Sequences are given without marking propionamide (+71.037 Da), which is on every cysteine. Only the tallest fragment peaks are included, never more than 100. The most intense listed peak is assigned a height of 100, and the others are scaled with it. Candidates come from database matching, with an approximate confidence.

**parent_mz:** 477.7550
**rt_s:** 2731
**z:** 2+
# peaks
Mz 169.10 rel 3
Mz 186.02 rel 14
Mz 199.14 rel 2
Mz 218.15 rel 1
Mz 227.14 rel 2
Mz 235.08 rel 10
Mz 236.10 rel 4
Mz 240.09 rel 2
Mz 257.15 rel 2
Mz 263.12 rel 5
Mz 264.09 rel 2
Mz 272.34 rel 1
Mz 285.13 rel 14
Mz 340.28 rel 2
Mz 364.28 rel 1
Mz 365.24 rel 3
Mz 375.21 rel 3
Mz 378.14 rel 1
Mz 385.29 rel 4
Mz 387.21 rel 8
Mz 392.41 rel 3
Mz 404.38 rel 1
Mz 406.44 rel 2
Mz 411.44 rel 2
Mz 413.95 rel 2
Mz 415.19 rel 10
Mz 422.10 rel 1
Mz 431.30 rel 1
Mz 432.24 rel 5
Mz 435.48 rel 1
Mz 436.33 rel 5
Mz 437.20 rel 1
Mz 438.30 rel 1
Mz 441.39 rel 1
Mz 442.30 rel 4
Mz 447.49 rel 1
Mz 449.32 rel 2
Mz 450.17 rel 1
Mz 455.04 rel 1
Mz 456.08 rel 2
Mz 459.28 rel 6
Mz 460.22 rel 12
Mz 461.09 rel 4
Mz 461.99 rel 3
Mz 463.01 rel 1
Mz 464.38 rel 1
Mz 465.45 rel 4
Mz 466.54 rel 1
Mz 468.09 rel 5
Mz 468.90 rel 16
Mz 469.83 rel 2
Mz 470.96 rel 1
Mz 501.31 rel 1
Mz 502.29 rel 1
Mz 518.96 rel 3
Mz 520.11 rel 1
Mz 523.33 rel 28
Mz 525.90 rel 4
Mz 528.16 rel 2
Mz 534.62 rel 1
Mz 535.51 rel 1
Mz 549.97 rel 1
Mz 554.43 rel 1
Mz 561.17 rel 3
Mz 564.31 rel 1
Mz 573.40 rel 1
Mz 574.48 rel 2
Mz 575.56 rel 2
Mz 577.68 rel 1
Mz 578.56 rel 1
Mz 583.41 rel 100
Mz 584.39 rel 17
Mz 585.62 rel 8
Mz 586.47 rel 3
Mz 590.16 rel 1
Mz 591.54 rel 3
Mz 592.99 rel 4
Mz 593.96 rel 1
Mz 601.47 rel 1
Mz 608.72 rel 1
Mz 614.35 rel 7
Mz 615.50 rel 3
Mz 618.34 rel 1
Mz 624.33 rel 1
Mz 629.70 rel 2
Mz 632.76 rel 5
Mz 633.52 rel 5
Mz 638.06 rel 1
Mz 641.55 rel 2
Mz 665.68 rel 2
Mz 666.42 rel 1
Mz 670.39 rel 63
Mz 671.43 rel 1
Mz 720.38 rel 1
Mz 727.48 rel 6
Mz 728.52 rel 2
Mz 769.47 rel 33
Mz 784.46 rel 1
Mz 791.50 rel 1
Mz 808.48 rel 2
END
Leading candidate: ANVFSAFAK (prob. 99%)
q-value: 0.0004
Measured neutral mass: 953.495 Da
Order taken from the database: F7-K9
Ion assignments:
| m/z | ion |
|---|---|
| 169.10 | b2-NH3 |
| 186.02 | b2 |
| 257.15 | a3 |
| 285.13 | b3 |
| 365.24 | y3 |
| 385.29 | y7^2 |
| 415.19 | b4-NH3 |
| 432.24 | b4 |
| 436.33 | y4 |
| 437.20 | y4 iso1 |
| 442.30 | y8^2 |
| 468.90 | prec-H2O^2 |
| 523.33 | y5 |
| 670.39 | y6 |
| 671.43 | y6 iso1 |
| 769.47 | y7 |

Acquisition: The sample: run type: fraction series; organism: Methanosaeta and Candidatus Velamenicoccus archaeovorus (enrichment culture); material: cells; medium: methanogenic medium with limonene as carbon source; fraction: gel slice 10. The proteins were cleaved with trypsin. Acquisition details: instrument LTQ Orbitrap Velos, fragmentation CID. Fragment m/z values are accurate only to about 0.5.